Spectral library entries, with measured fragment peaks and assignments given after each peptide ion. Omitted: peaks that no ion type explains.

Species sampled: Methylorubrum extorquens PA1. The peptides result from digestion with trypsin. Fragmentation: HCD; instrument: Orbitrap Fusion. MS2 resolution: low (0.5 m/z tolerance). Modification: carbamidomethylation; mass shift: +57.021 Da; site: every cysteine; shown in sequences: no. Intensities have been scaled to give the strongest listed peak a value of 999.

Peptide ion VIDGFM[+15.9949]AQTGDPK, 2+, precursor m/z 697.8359
1182.57,604 (y11) / 1068.49,178 (y10 isotope) / 1067.69,301 (y10) / 863.42,148 (y8) / 750.36,325 (b7) / 716.33,189 (y7) / 648.36,181 (y12++) / 517.16,545 (y5) / 328.18,178 (b3) / 244.18,999 (y2)
213.18,278 (b2) / 185.18,991 (a2) / 147.09,242 (y1) / 129.19,926 (y1-H2O)
ID confidence: 99%

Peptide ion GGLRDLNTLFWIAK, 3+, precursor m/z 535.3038
878.66,142 (y7) / 828.55,145 (b8 isotope) / 827.46,302 (b8) / 777.47,160 (y6) / 726.52,227 (b7) / 665.44,457 (y5 isotope) / 664.48,999 (y5) / 612.48,175 (b6) / 518.26,191 (y4 isotope) / 517.29,534 (y4)
500.30,123 (y4-NH3) / 499.20,118 (b5) / 439.86,115 (y7++) / 414.20,161 (b8++) / 405.33,366 (b8-H2O++) / 331.29,281 (y3) / 218.12,315 (y2) / 201.18,162 (y2-NH3) / 159.12,166 (imm W) / 147.21,122 (y1)
129.14,187 (y1-H2O) / 120.21,195 (imm F)
ID confidence: 99%

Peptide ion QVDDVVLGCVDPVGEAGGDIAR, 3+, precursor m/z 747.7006
1041.62,512 (y11) / 944.52,247 (y10) / 846.54,402 (y9 isotope) / 845.49,999 (y9) / 842.93,216 (y17++) / 788.43,177 (y8) / 769.31,183 (b7) / 727.43,188 (b14++) / 690.24,533 (b13-H2O++) / 659.50,416 (y7)
628.39,267 (y13++ or a6) / 588.49,201 (y6) / 579.02,286 (y12++) / 557.34,316 (b5) / 521.49,267 (y11++) / 325.19,257 (b3-H2O) / 175.19,187 (y1) / 157.11,385 (y1-H2O)
ID confidence: 99%